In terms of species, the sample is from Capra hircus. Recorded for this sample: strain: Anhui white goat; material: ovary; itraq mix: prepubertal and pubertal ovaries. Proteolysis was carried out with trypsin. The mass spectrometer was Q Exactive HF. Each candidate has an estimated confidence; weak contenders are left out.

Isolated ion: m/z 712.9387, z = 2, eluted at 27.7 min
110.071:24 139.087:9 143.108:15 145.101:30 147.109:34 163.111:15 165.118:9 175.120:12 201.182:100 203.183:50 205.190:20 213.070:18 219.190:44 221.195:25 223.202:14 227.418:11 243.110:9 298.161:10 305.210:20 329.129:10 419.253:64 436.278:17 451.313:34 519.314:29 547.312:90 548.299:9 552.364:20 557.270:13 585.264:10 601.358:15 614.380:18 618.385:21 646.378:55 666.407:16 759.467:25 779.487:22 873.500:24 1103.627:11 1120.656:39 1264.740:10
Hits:
1) [+304.2054]-NQVLNTK[+304.2054] | 0.99
Modifications: an iTRAQ 8-plex tag on the N-terminus and an iTRAQ 8-plex tag on K7
Chemical formula: C48[13C]14H109N17[15N]2O18
Calculated monoisotopic mass: 1423.8608 Da
Error: +1.4 ppm
Share of listed intensity explained: 41%
Cleavages seen: 6 of 6
Source protein: Complement component C7 (C7, A0A452EW20)
Location: 153-159
Protein's organism: Capra hircus
Measured neutral mass: 1423.863 Da
Order not fixed by the main ion series: none
Labelled peaks:
110.071 24 unknown
139.087 9 unknown
143.108 15 unknown
145.101 30 unknown
147.109 34 unknown
163.111 15 unknown
165.118 9 unknown
175.120 12 unknown
201.182 100 unknown
203.183 50 unknown
205.190 20 unknown
213.070 18 unknown
219.190 44 unknown
221.195 25 unknown
223.202 14 unknown
227.418 11 unknown
243.110 9 unknown
298.161 10 unknown
305.210 20 cleaved tag
329.129 10 unknown
419.253 64 b1+
436.278 17 unknown
451.313 34 y1+
519.314 29 a2+
547.312 90 b2+
548.299 9 unknown
552.364 20 y2+
557.270 13 unknown
585.264 10 unknown
601.358 15 unknown
614.380 18 unknown
618.385 21 a3+
646.378 55 b3+
666.407 16 y3+
759.467 25 b4+
779.487 22 y4+
873.500 24 b5+
1103.627 11 unknown
1120.656 39 unknown
1264.740 10 unknown